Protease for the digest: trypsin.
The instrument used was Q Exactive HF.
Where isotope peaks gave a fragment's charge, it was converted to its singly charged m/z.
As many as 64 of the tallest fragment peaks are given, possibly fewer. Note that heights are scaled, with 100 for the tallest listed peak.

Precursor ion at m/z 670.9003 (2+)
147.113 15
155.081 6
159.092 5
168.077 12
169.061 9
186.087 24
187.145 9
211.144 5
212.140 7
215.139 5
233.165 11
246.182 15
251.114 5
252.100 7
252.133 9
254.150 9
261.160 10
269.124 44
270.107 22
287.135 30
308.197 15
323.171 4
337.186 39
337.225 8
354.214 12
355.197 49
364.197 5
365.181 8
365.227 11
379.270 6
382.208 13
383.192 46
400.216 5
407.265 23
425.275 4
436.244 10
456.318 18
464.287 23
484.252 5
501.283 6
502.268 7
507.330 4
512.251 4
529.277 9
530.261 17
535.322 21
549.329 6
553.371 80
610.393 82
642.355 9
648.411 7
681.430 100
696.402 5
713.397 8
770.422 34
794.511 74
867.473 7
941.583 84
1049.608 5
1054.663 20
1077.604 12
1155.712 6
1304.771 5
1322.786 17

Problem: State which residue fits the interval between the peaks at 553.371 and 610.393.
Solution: With a residue mass of 57.021, glycine (G) matches the gap of 57.022.

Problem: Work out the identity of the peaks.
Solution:
ion	m/z
y1	147.11
y2	246.18
y4	456.32
y5	553.37
y6	610.39
y7	681.43
y8	794.51
y9	941.58
y10	1054.66
y11	1155.71
b2	186.09
b3	287.14
b4	400.22
b2-H2O	168.08
b2-NH3	169.06
b3-H2O	269.12
b3-NH3	270.11
b4-H2O	382.21
b4-NH3	383.19
b5-H2O	529.28
b5-NH3	530.26
b6-H2O	642.36
b7-H2O	713.40
b8-H2O	770.42
b9-H2O	867.47
b11-H2O	1077.60
int. GP	155.08
int. TI-CO	187.15
int. PL	211.14
int. TI	215.14
int. IF-CO	233.17
int. GPP	252.13
int. IF	261.16
int. PPL	308.20
int. AGPP	323.17
int. PPLV	407.27

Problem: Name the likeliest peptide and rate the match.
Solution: QGTIFLAGPPLVK
Estimated probability: 0.99
Other candidates: none found

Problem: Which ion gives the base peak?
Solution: The ion observed at m/z 681.430 is y7. It represents the last 7 residues (AGPPLVK), charge 1+.